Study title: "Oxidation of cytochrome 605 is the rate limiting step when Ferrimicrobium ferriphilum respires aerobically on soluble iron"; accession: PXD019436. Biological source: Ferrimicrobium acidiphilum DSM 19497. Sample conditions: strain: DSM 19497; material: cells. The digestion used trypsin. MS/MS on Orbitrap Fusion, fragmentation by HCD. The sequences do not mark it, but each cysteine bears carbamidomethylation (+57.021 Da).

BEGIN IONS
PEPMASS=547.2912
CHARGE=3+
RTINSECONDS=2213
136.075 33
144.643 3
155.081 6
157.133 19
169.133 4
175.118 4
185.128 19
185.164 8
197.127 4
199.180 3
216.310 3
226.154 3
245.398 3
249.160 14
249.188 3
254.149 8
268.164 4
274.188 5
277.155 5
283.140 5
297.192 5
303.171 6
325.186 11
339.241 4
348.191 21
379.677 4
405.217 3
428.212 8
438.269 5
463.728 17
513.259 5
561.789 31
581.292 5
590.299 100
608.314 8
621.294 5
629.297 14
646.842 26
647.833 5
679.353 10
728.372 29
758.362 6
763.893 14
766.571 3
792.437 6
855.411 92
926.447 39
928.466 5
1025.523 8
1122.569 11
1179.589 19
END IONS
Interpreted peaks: 136.075 imm(Y) | 155.081 internal-GP | 157.133 a2 | 169.133 internal-PV-CO | 175.118 y1 | 185.128 b2 | 197.127 internal-PV | 249.160 internal-YL-CO | 254.149 internal-GPV | 268.164 internal-LGP | 274.188 y2 | 277.155 internal-YL | 325.186 internal-GPVA | 348.191 b3 | 379.677 y5^2 | 428.212 y6^2 | 463.728 y7^2 | 513.259 y8^2 | 561.789 y9^2 | 581.292 y10-H2O^2 | 590.299 y10^2 | 621.294 y4 | 646.842 y11^2 | 728.372 y12^2 | 758.362 y5 | 763.893 y13^2 | 855.411 y6 | 926.447 y7 | 1025.523 y8 | 1122.569 y9 | 1179.589 y10
Top candidate: IAYLGPVAPHW(diox)EVR
Estimated confidence: strong, 90%
Close rivals: none close
Mods: dioxidation on W11; Molecular formula: C77H114N20O20; Intensity explained: 84%; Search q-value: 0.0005; Organism: Ferrimicrobium acidiphilum; Measured neutral mass: 1638.852 Da; Order taken from the database: W11-E12